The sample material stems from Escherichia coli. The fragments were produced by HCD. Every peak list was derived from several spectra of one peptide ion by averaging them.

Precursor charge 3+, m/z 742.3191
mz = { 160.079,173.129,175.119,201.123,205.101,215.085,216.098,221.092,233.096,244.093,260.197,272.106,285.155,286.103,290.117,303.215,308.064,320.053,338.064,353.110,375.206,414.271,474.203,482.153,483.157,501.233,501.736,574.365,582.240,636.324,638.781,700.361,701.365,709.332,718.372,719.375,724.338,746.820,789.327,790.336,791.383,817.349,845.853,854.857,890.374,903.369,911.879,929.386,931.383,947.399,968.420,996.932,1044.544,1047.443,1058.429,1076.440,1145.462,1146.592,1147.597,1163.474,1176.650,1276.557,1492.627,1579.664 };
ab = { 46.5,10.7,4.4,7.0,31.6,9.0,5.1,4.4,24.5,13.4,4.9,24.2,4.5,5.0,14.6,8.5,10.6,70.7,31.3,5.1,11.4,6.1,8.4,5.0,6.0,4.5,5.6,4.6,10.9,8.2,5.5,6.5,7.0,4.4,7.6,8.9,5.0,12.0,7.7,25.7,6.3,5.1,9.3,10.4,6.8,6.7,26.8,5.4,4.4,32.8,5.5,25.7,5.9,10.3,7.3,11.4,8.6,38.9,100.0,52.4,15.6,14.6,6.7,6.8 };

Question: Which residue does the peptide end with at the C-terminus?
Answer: Lysine, written K.

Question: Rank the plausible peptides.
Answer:
- MTGLNESSEISEGTY[Phospho]NERK, probability 99%

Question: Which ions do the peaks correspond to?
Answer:
y9 1163.474
y7 947.399
a2 205.101
y15 2+ 911.879
y13 2+ 790.336
y17 2+ 996.932
b2 233.096
b3-H2O 272.106
b3 290.117
y10 1276.557
internal NE 244.093
y12 2+ 746.820
y8 1076.440
y9 2+ 582.240
internal IS-CO 173.129
y14 2+ 854.857
y14-H2O 2+ 845.853
b2-H2O 215.085
y9-H2O 1145.462
y2 303.215
y7 2+ 474.203
y5 789.327
y8-H2O 1058.429
internal IS 201.123
y6 890.374
y13 1579.664
y12 1492.627
y15-NH3 2+ 903.369
y16 2+ 968.420
y10 2+ 638.781
y7-H2O 929.386
internal NE-CO 216.098
internal GLN 285.155
b9-H2O 931.383